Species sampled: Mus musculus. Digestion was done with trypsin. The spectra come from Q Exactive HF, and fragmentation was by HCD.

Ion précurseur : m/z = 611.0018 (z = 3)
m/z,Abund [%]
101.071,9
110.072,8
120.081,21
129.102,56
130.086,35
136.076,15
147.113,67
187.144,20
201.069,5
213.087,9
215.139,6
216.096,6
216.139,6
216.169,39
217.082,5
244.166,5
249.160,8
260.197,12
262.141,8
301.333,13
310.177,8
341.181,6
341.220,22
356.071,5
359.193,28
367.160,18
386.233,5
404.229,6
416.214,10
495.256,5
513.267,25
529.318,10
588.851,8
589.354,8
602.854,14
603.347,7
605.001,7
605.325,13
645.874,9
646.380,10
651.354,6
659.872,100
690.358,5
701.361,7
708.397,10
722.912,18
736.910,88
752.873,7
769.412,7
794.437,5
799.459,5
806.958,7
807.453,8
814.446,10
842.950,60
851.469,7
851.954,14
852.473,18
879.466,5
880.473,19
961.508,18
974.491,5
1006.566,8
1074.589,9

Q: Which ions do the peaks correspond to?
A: y1+ = 147.113, y2+ = 262.141, y3+ = 359.193, y4+ = 416.214, y5+ = 513.267, b8++ = 529.318, b9++ = 602.854, b10++ = 659.872, b11++ = 708.397, b12++ = 736.910, b14++ = 842.950, y1-H2O+ = 129.102, y1-NH3+ = 130.086, y3-H2O+ = 341.181, y5-H2O+ = 495.256, y13-NH3++ = 769.412, b6-NH3+ = 799.459, b10-NH3++ = 651.354, a2+ = 249.160, parent-H2O+++ = 605.001, parent-NH3+++ = 605.325, internal-PD = 213.087, internal-PGPD = 367.160, immonium Q = 101.071, immonium F = 120.081, immonium Y = 136.076

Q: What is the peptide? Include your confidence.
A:
1) YIRNRIIQFNPGPDK [99%]
Likely co-fragmented peptide: TIGGRSEIFLK, charge 2, m/z 610.85; its peaks: b2+ = 215.139, y2+ = 260.197, b7+ = 701.361, b8+ = 814.446, b9+ = 961.508, y9+ = 1006.566, b10+ = 1074.589